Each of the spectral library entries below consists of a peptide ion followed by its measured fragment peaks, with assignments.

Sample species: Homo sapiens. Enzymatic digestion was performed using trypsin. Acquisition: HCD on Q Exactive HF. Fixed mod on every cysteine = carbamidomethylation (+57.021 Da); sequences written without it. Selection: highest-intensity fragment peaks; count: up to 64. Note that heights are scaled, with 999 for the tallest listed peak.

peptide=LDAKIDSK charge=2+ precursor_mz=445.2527
	70.07 / 177
	72.08 / 155
	73.05 / 54
	74.06 / 63
	84.04 / 84
	84.08 / 337 [K-NH3 immonium]
	85.03 / 57
	86.10 / 999 [L/I immonium]
	91.06 / 207
	101.07 / 45
	102.06 / 72
	120.08 / 119
	127.05 / 34
	129.10 / 592 [y1-H2O+]
	130.09 / 130 [y1-NH3+]
	147.11 / 315 [y1+]
	155.08 / 30
	157.10 / 35
	157.13 / 135
	158.09 / 82
	167.06 / 140
	171.11 / 40
	172.07 / 47
	175.12 / 82
	183.11 / 49
	185.13 / 43
	186.09 / 299
	187.14 / 40
	199.18 / 38
	200.14 / 66
	201.09 / 36
	201.12 / 88 [a2+]
	215.14 / 37
	216.13 / 49 [y2-H2O+]
	216.43 / 63
	216.46 / 37
	219.15 / 49
	225.04 / 32
	229.12 / 91 [b2+]
	234.14 / 304 [y2+]
	242.19 / 30
	244.17 / 212
	245.08 / 41
	260.20 / 318
	271.18 / 43
	281.16 / 35
	282.14 / 30 [b3-H2O+]
	299.17 / 309
	331.20 / 45 [y6++]
	331.24 / 55
	341.02 / 36
	349.17 / 30 [y3+]
	359.03 / 768
	388.71 / 36 [y7++]
	410.24 / 33 [b4-H2O+]
	427.28 / 179
	428.25 / 274 [b4+]
	462.26 / 65 [y4+]
	546.32 / 35
	552.31 / 68
	617.36 / 51
	656.36 / 71 [b6+]
	661.39 / 76 [y6+]
	776.42 / 56 [y7+]
Confidence: 99%

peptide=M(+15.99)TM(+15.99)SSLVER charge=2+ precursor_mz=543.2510
	84.04 / 368 [E-H2O immonium]
	84.08 / 400
	85.03 / 72
	86.06 / 65
	86.10 / 565 [L/I immonium]
	86.10 / 65
	88.04 / 105
	101.07 / 271
	102.06 / 154 [E immonium]
	112.08 / 133
	112.09 / 70 [R-NH3 immonium]
	120.08 / 76
	128.11 / 59
	129.07 / 113
	129.10 / 606
	143.12 / 175
	147.11 / 161
	157.10 / 201
	166.05 / 69
	167.08 / 120
	171.11 / 169
	172.07 / 146
	173.13 / 506
	175.12 / 500 [y1+]
	185.09 / 187 [b2-CH4SO+]
	201.12 / 191
	213.33 / 62
	214.05 / 65
	215.70 / 367
	216.13 / 70
	221.09 / 313 [a2+]
	231.08 / 75 [b2-H2O+]
	244.13 / 75
	246.78 / 67
	248.16 / 87
	249.09 / 315 [b2+]
	270.18 / 119
	272.17 / 125
	304.16 / 264 [y2+]
	364.98 / 61
	392.79 / 61
	396.13 / 85 [b3+]
	403.23 / 436 [y3+]
	459.69 / 82
	516.31 / 252 [y4+]
	527.32 / 87
	529.30 / 70
	556.34 / 94
	584.36 / 94
	603.34 / 433 [y5+]
	657.39 / 92
	672.36 / 138 [y6-H2O+]
	690.38 / 999 [y6+]
	700.34 / 69
	707.36 / 97
	708.36 / 107
	711.41 / 135
	728.43 / 93
	756.40 / 319
	773.42 / 480 [y7-CH4SO+]
	837.41 / 459 [y7+]
	874.46 / 144
	884.44 / 130
	948.45 / 123
Confidence: 99%